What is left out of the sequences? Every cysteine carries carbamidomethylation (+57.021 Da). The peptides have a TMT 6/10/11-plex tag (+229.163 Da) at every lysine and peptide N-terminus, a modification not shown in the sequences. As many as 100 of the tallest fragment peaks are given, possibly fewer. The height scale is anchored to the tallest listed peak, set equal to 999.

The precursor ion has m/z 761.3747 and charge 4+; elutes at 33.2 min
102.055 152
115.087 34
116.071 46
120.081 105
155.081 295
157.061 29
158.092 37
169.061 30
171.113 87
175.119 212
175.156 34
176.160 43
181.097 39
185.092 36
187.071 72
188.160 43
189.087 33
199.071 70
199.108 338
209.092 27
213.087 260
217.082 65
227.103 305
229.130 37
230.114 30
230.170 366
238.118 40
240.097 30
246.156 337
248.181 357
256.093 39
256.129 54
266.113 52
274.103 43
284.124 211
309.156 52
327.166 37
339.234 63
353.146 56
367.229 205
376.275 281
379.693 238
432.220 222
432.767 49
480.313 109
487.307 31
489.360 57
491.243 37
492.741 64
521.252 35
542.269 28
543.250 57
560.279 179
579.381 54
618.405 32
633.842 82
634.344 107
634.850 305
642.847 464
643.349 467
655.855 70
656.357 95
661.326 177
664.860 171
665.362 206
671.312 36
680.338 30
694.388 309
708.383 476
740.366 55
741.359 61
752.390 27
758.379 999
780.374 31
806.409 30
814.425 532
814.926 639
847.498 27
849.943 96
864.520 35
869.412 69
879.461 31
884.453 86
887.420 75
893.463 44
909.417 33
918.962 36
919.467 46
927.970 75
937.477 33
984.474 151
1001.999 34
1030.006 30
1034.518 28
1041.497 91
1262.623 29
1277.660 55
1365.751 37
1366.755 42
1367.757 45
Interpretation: HIVERPYSGFPDASSEGPEPTQGEAR (99%)
Elemental formula: C129[13C]4H201N36[15N]O45 | Calculated monoisotopic mass: 3041.4682 Da | Matched intensity: 69% | Bond coverage: 18 of 25 | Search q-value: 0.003 | From protein: Caveolae-associated protein 1 (Cavin1, O54724) | Residues: 7-32 | Taxon: Mus musculus | Termini: one end was not made by the enzyme | Order taken from the database: E4-R5, P6-G9, P11-D12, S15-E16, G23-E24
Peak assignments: 758.379 -> y7; 814.926 -> b12²⁺ isotope; 814.425 -> b12²⁺; 708.383 -> b10²⁺; 230.170 -> intact tag; 199.108 -> PT internal; 246.156 -> y2; 634.850 -> b9²⁺; 227.103 -> PE internal; 155.081 -> GP internal; 213.087 -> PD internal; 379.693 -> y7²⁺; 432.220 -> y4; 175.119 -> y1; 284.124 -> PDA internal; 367.229 -> b1; 560.279 -> y5; 661.326 -> y6; 102.055 -> imm(E); 984.474 -> y9; 480.313 -> b2; 120.081 -> imm(F); 849.943 -> b13²⁺; 1041.497 -> y10; 171.113 -> PT-CO internal; 884.453 -> b14-H2O²⁺; 927.970 -> b15-H2O²⁺; 887.420 -> y8; 187.071 -> DA internal; 199.071 -> SE-H2O internal; 869.412 -> y8-H2O; 217.082 -> SE internal; 492.741 -> y9²⁺; 339.234 -> a1; 741.359 -> y7-NH3; 543.250 -> y5-NH3; 740.366 -> y7-H2O; 579.381 -> b3; 309.156 -> PTQ-H2O internal; 432.767 -> b5²⁺; 893.463 -> b14²⁺; 274.103 -> DAS internal; 181.097 -> PT-H2O internal; 256.093 -> DAS-H2O internal; 327.166 -> PTQ internal; 158.092 -> y1-NH3; 229.130 -> y2-NH3; 185.092 -> PD-CO internal; 864.520 -> b5; 521.252 -> y10²⁺; 189.087 -> SE-CO internal; 1030.006 -> b17²⁺; 230.114 -> TQ internal; 542.269 -> y5-H2O; 209.092 -> PE-H2O internal; 847.498 -> b5-NH3

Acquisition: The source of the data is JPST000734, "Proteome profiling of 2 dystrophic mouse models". The sample comes from Mus musculus. Conditions of this sample: strain: C57BL/6 background; material: tibialis anterior muscle; health: mixed: healthy and Duchenne muscular dystrophy models; multiplexed genotypes: wild type, mdx, mdx52 (3 mice each); fraction: IEF fraction 55. Digestion: trypsin. The instrument in this experiment was Q Exactive; ions were fragmented by HCD.